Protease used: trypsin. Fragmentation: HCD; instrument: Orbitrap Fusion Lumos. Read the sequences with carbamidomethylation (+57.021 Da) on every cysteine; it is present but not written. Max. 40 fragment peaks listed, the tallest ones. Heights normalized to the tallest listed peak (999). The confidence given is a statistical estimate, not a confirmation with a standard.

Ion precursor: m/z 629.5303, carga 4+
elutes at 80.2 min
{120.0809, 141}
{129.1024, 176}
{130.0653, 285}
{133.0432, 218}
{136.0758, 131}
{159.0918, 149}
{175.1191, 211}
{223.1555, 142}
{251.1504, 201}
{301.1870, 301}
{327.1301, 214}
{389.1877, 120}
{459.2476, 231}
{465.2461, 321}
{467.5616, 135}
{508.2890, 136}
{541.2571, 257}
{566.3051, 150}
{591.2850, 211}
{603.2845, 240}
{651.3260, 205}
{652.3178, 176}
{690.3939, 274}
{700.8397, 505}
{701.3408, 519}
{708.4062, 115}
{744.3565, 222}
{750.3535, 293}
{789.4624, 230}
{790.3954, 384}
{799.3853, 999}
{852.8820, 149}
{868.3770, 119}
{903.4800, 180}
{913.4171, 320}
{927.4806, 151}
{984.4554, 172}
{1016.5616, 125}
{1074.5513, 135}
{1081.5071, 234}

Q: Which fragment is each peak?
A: 175.1191 (y1 +R) | 459.2476 (y3 +FH) | 799.3853 (y6 +PQD) | 927.4806 (y7 +K) | 1074.5513 (y8 +F) | 652.3178 (y10^2 +ND) | 700.8397 (y11^2 +P) | 467.5616 (y11^3) | 744.3565 (y12^2 +S) | 852.8820 (y14^2 +GC) | 251.1504 (b2 +HI) | 465.2461 (b4 +VD) | 651.3260 (b5 +W) | 868.3770 (b7 +CG) | 223.1555 (a2) | 327.1301 (internal PND) | 120.0809 (imm(F)) | 133.0432 (imm(C(cam))) | 159.0918 (imm(W)) | 701.3408 (y11^2 iso1)

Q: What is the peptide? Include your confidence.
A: HIVDWCGCSPNDFKPQDFHR (near certain, 99%)

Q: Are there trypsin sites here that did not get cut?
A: There are none.

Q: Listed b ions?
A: b2, b4, b5 and b7.

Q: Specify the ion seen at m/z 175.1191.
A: The ion y1 accounts for m/z 175.1191: the last residue (R), charge 1+.

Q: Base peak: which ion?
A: The peak at m/z 799.3853 is y6: the last 6 residues (PQDFHR), charge 1+.